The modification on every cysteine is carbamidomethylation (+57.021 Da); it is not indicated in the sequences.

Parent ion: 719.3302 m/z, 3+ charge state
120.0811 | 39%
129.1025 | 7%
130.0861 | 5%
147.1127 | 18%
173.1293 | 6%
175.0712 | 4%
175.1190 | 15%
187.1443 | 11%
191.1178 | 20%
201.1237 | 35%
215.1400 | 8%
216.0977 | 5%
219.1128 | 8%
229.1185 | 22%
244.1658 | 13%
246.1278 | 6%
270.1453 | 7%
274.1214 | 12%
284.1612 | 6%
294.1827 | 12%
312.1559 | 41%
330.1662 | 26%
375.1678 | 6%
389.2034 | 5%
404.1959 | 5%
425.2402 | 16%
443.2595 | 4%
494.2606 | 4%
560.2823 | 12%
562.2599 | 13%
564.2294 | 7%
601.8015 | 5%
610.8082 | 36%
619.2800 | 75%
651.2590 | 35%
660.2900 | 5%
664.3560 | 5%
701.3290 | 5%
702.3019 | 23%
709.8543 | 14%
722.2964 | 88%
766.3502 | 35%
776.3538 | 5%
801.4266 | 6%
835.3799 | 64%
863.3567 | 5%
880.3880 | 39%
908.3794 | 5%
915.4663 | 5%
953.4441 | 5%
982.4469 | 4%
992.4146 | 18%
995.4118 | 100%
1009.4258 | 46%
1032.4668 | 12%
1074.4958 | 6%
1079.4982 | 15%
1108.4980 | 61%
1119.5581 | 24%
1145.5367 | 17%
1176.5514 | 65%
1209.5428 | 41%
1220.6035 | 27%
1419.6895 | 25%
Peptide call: SSITDDSQLTVENFGGSQDR
Est. probability: 99%
Chemical formula: C87H138N26O38; Monoisotopic mass: 2154.9665 Da; Matched intensity: 36%; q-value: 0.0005; Organism: Trichoplusia ni; Stretches of unproven order: I3-T4, D5-L9, G16-D19
Ions assigned:
mz,ion
175.1190,y1
562.2599,y5
619.2800,y6
766.3502,y7
880.3880,y8
1009.4258,y9
1108.4980,y10
1209.5428,y11
175.0712,b2
389.2034,b4
375.1678,y7-NH3 2+
863.3567,y8-NH3
992.4146,y9-NH3
982.4469,y18-H2O 2+
270.1453,b3-H2O
312.1559,internal-ITD-H2O
330.1662,internal-ITD
120.0811,F immonium

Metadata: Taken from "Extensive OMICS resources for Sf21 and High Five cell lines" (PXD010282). Species listed for the study: Spodoptera frugiperda and Trichoplusia ni. Sample details: strain: High Five; material: cells; extract: tryptic peptides, high pH reversed-phase prefractionated; method: MaxQuant Andromeda peak list, HCD FTMS. The peptides result from digestion with trypsin. The peak lists were processed by MaxQuant, which moves fragments of known charge to their 1+ m/z.